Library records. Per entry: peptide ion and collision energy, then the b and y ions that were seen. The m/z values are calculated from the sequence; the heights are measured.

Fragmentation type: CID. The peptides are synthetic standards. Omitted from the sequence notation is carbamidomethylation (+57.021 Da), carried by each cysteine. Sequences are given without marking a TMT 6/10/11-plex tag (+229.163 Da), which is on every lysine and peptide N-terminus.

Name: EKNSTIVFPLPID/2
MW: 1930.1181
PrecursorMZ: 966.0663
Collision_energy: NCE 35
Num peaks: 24
344.182 210 y3
457.266 30 y4
554.318 190 y5
566.342 120 b6^2+
615.877 310 b7^2+
689.411 649 b8^2+
701.387 280 y6
716.471 40 b2
737.937 100 b9^2+
786.964 30 y12^2+
794.479 999 b10^2+
800.455 120 y7
830.514 60 b3
843.006 150 b11^2+
899.548 320 b12^2+
913.539 50 y8
1014.587 30 y9
1018.593 30 b5
1101.619 20 y10
1131.677 80 b6
1230.746 160 b7
1377.814 320 b8
1572.920 10 y12
1587.951 70 b10

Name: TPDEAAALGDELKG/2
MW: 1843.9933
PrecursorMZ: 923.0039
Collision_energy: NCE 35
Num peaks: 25
331.218 220 b1
433.297 160 y2
543.298 719 b3
546.381 230 y3
587.337 10 y10^2+
672.340 270 b4
675.424 789 y4
743.377 210 b5
757.899 70 y13^2+
790.451 130 y5
814.414 320 b6
847.472 649 y6
885.452 999 b7
960.556 410 y7
998.536 330 b8
1031.593 410 y8
1055.557 70 b9
1102.631 300 y9
1170.584 689 b10
1173.668 370 y10
1299.627 190 b11
1302.710 809 y11
1412.711 120 b12
1417.737 40 y12
1514.790 889 y13

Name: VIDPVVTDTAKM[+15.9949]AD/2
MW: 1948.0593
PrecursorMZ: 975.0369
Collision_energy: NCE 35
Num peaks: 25
329.239 40 b1
442.323 100 b2
557.350 999 b3
598.805 10 y9^2+
654.402 10 b4
696.866 10 y11^2+
709.375 60 y4
753.471 70 b5
754.379 40 y12^2+
780.412 30 y5
799.482 150 b11^2+
852.539 110 b6
873.000 80 b12^2+
881.460 160 y6
908.518 250 b13^2+
953.587 80 b7
996.487 30 y7
1068.614 170 b8
1097.535 80 y8
1169.661 10 b9
1196.603 50 y9
1240.699 20 b10
1392.724 689 y11
1507.751 70 y12
1620.835 20 y13

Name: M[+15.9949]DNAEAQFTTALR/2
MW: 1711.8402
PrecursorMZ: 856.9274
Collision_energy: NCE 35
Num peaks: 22
288.203 20 y2
359.240 60 y3
377.206 70 b1
460.288 80 y4
492.233 400 b2
561.336 80 y5
606.275 70 b3
677.313 70 b4
708.404 140 y6
836.462 130 y7
877.392 80 b6
907.500 539 y8
1005.451 160 b7
1036.542 190 y9
1107.579 130 y10
1152.519 80 b8
1221.622 999 y11
1253.567 50 b9
1336.649 220 y12
1354.615 40 b10
1425.652 50 b11
1538.736 130 b12

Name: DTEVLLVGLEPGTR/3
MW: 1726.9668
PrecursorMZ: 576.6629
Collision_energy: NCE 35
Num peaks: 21
175.119 16 y1
333.188 16 y3
336.687 81 y6^2+
345.197 97 b1
365.198 32 y7^2+
414.732 129 y8^2+
430.241 999 y4
446.245 97 b2
471.274 81 y9^2+
527.816 48 y10^2+
559.283 628 y5
672.367 370 y6
674.356 81 b4
692.396 16 y13^2+
729.389 950 y7
787.440 242 b5
828.457 161 y8
900.524 242 b6
941.541 16 y9
999.592 129 b7
1056.614 81 b8

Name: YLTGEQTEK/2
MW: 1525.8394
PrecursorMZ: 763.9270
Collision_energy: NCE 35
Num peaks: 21
367.716 30 y4^2+
376.276 599 y1
393.234 909 b1
432.237 10 y5^2+
460.748 10 y6^2+
505.318 280 y2
506.318 719 b2
511.272 20 y7^2+
567.814 30 y8^2+
606.366 340 y3
607.365 539 b3
664.387 250 b4
734.425 569 y4
793.429 629 b5
863.467 210 y5
920.489 789 y6
921.488 490 b6
1021.536 999 y7
1022.536 470 b7
1134.620 829 y8
1151.578 450 b8

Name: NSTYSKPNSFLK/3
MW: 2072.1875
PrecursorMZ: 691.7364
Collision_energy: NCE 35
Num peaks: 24
344.213 120 b1
376.276 270 y1
431.245 80 b2
467.782 20 y6^2+
489.360 210 y2
532.293 120 b3
570.327 999 b6^2+
618.853 50 b7^2+
636.428 170 y3
646.411 210 y7^2+
675.875 280 b8^2+
695.356 40 b4
719.391 140 b9^2+
723.460 529 y4
771.458 240 y9^2+
782.388 120 b5
792.925 360 b10^2+
821.982 240 y10^2+
837.503 60 y5
849.467 300 b11^2+
865.498 380 y11^2+
934.556 939 y6
1139.646 70 b6
1541.909 10 y9

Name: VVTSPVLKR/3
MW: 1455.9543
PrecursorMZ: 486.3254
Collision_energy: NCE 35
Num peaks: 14
175.119 281 y1
323.234 62 y3^2+
329.239 343 b1
421.295 219 y5^2+
428.307 187 b2
464.811 94 y6^2+
515.335 437 y7^2+
529.355 156 b3
564.869 780 y8^2+
616.387 531 b4
641.929 999 b8^2+
812.508 187 b6
841.582 62 y5
925.592 31 b7

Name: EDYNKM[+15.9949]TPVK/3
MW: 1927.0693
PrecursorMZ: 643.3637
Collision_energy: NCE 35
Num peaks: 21
188.642 14 y1^2+
286.702 14 y3^2+
337.226 27 y4^2+
359.213 110 b1
376.276 192 y1
410.744 14 y5^2+
474.240 972 b2
475.344 205 y2
554.806 465 b5^2+
572.397 835 y3
589.373 137 y6^2+
628.323 575 b6^2+
637.303 205 b3
673.445 233 y4
678.847 383 b7^2+
727.926 999 y8^2+
751.346 82 b4
776.908 274 b9^2+
785.439 150 y9^2+
820.480 164 y5
1108.604 27 b5

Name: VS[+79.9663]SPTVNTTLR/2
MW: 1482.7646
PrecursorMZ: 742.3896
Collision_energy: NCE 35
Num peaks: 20
302.674 20 y5^2+
329.239 190 b1
389.251 50 y3
490.298 100 y4
494.775 10 y9^2+
496.237 140 b2
578.274 10 y10^2+
583.269 80 b3
604.341 150 y5
680.322 160 b4
703.410 939 y6
781.369 30 b5
804.457 50 y7
880.438 50 b6
901.510 599 y8
988.542 999 y9
994.481 40 b7
1155.541 90 y10
1196.576 20 b9
1309.660 30 b10

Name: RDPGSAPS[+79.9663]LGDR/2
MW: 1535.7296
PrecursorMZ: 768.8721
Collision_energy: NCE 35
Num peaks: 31
347.167 30 y3
362.655 10 y6^2+
386.271 100 b1
398.173 30 y7^2+
407.224 10 b6^2+
441.689 50 y8^2+
455.751 20 b7^2+
460.251 70 y4
501.298 999 b2
518.727 10 y10^2+
539.250 30 b8^2+
576.240 40 y11^2+
595.792 70 b9^2+
598.351 50 b3
624.303 30 b10^2+
627.250 100 y5
655.372 80 b4
681.816 40 b11^2+
724.303 569 y6
742.405 100 b5
795.340 80 y7
813.442 220 b6
882.372 30 y8
910.494 10 b7
939.393 230 y9
1036.446 579 y10
1077.493 20 b8
1151.473 30 y11
1190.577 20 b9
1247.598 10 b10
1362.625 280 b11

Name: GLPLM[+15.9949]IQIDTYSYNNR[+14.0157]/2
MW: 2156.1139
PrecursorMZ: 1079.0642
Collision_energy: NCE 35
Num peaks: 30
400.276 350 b2
417.220 10 y3
497.328 20 b3
580.284 60 y4
610.413 160 b4
644.302 10 y10^2+
667.316 110 y5
700.844 10 y11^2+
757.448 120 b5
830.379 140 y6
870.532 130 b6
879.430 100 y14^2+
931.427 999 y7
935.972 70 y15^2+
998.591 130 b7
1111.675 110 b8
1159.538 160 y9
1226.702 529 b9
1287.596 270 y10
1327.749 40 b10
1400.680 210 y11
1490.813 50 b11
1547.716 50 y12
1577.845 20 b12
1660.800 20 y13
1740.908 30 b13
1757.853 370 y14
1854.951 20 b14
1870.937 20 y15
1968.994 30 b15

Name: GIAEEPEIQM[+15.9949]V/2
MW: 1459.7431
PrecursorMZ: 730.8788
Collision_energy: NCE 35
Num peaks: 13
265.122 235 y2
287.192 59 b1
393.180 323 y3
400.276 118 b2
471.313 441 b3
506.264 206 y4
600.355 529 b4
861.402 147 y7
955.493 382 b7
990.445 59 y8
1061.482 59 y9
1068.578 999 b8
1196.636 705 b9

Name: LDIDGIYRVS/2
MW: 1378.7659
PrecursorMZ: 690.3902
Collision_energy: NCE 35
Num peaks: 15
343.254 180 b1
361.219 40 y3
458.281 999 b2
524.283 60 y4
571.365 200 b3
588.335 669 b8^2+
637.869 410 b9^2+
686.392 260 b4
694.388 440 y6
743.414 80 b5
809.415 70 y7
856.498 290 b6
922.499 440 y8
1019.561 80 b7
1037.526 170 y9